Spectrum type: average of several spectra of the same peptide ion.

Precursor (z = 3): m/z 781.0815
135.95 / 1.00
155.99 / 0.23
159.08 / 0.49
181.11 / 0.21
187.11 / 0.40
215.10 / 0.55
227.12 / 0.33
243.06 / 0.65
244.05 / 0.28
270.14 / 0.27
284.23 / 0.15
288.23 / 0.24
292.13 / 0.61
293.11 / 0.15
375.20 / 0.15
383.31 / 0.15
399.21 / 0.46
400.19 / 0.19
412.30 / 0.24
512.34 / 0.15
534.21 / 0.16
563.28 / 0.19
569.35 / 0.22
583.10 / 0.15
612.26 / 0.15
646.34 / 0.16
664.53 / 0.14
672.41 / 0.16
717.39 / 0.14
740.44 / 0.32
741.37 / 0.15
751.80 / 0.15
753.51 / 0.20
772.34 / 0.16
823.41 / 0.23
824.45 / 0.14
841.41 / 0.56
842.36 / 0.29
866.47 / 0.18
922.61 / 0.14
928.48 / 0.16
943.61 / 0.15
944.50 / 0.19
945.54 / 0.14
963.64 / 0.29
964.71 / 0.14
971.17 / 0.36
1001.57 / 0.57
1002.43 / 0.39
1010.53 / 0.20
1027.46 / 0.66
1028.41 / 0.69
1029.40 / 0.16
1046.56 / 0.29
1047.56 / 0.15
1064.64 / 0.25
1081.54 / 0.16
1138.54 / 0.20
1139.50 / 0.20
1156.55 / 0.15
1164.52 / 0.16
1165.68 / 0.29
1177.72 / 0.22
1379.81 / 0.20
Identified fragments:
284.23 → y2 +HK
412.30 → y4 +GA
672.41 → y6 +FL
944.50 → y9 +SAN
1001.57 → y10 +G
1164.52 → y11 +Y
583.10 → y11++
922.61 → y18++
971.17 → y19++ +P
1027.46 → y20++ +I
187.11 → b2 +SV
288.23 → b3 +T
569.35 → b6 +IPA
963.64 → b10
1064.64 → b11 +T
1177.72 → b12 +L
270.14 → b3-H2O
383.31 → b4-H2O
1379.81 → b14-H2O
159.08 → a2
135.95 → Y immonium
964.71 → b10 13C
1002.43 → y10 13C
Top candidate: SVTIPAHSAVTLYGSANFLGAHK, 0.99
Chemical formula: C106H165N29O31
Explained intensity: 41%
Bond coverage: 13 of 22
Species: Escherichia coli
Residues whose order the peaks leave open: S1-V2, H7-V10, S15-N17, F18-L19, G20-A21, H22-K23

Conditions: The analysed material came from Escherichia coli. Which fragmentation method? HCD. Expect fragment mass errors of up to 0.5 m/z.